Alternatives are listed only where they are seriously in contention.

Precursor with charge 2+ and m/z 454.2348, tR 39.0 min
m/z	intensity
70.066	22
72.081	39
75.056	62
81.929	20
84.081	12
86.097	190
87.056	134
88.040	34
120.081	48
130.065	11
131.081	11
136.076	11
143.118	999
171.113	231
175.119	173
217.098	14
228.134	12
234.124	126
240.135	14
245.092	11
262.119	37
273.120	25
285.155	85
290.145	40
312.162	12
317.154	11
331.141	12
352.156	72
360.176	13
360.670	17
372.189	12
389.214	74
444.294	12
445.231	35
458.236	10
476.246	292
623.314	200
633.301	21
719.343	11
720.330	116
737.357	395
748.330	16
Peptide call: GINFSVDR
Posterior probability: 99%
Modifications: none
Calculated mass: 906.4559 Da
Matched intensity: 91%
Bonds covered: 6 of 7
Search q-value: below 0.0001
Protein: ABC transporter related protein (Pden_1667, A1B2M0)
Taxon: Paracoccus denitrificans
Measured neutral mass: 906.455 Da
Peak annotations:
- 72.081: immonium V
- 86.097: immonium L/I
- 87.056: immonium N
- 88.040: immonium D
- 120.081: immonium F
- 143.118: a2
- 171.113: b2
- 175.119: y1
- 228.134: internal IN
- 234.124: internal NF-CO
- 262.119: internal NF
- 273.120: y2-NH3
- 285.155: b3
- 290.145: y2
- 312.162: y5 2+
- 360.176: y6-H2O 2+
- 360.670: y6-NH3 2+
- 372.189: y3-NH3
- 389.214: y3
- 445.231: p-H2O 2+
- 458.236: y4-H2O
- 476.246: y4
- 623.314: y5
- 719.343: y6-H2O
- 720.330: y6-NH3
- 737.357: y6

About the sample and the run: Sample organism: Paracoccus denitrificans SD1. Sample conditions: material: cells. Digestion enzyme: trypsin. Precursors were fragmented using HCD; instrument: Orbitrap Exploris 480.